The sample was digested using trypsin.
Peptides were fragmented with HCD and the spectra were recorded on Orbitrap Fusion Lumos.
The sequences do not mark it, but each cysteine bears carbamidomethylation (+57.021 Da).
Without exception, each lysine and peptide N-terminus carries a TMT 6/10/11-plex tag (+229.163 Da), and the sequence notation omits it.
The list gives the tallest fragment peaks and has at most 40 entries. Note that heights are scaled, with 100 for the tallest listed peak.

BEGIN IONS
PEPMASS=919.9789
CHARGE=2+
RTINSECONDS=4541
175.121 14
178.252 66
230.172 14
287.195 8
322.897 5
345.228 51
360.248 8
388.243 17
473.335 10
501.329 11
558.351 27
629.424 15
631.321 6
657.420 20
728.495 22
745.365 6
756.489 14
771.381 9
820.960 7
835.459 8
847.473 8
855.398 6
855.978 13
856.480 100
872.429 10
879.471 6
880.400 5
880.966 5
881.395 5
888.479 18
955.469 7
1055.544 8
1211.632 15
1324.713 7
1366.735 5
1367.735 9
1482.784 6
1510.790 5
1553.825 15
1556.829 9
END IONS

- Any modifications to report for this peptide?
  Yes, specifically oxidation on M7 and oxidation on M10.

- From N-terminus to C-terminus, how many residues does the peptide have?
  16 amino acid residues.

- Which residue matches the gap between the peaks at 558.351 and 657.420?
  gap=99.069; residue=valine (V); residue mass=99.068

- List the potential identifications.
  GTLGVVM[+15.9949]TGM[+15.9949]GNDGLR (confidence 0.99)

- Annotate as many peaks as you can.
  345.228 is y3, 558.351 is b4, 728.495 is a6, 657.420 is b5, 388.243 is b2, 629.424 is a5, 175.121 is y1, 230.172 is whole tag, 756.489 is b6, 501.329 is b3, 473.335 is a3, 872.429 is y9-CH4SO, 771.381 is y8-CH4SO, 287.195 is b1, 360.248 is a2, 631.321 is y6